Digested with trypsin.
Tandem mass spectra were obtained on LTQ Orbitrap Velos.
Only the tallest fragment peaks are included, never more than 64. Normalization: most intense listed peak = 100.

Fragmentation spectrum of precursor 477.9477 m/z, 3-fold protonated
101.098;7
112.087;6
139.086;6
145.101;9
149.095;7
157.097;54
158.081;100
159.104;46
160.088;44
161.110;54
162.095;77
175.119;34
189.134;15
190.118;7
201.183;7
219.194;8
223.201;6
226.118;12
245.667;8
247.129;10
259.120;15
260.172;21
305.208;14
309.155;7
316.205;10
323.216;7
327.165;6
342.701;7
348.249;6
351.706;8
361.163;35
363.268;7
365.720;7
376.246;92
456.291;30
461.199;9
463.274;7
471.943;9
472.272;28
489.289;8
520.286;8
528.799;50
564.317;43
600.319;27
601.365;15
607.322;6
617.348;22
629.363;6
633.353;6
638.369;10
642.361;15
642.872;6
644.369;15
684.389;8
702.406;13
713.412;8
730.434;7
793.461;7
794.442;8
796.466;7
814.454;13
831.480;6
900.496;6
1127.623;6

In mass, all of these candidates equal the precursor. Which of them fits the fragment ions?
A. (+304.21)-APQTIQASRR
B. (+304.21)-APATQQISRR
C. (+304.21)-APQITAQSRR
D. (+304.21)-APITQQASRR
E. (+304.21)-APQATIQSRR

A
b and y ions with a match: 11 for A, 4 for B, 7 for C, 6 for D and 6 for E.

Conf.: secure, 99%
Peak annotations:
112.087	immonium R-NH3
175.119	y1
309.155	int(PQT-H2O)
327.165	int(PQT)
365.720	y6++
376.246	b1
471.943	p-H2O+++
472.272	p-NH3+++
489.289	y4
520.286	y9-NH3++
528.799	y9++
600.319	y5-NH3
601.365	b3
617.348	y5
629.363	b9++
702.406	b4
713.412	y6-NH3
730.434	y6
814.454	y7-NH3
831.480	y7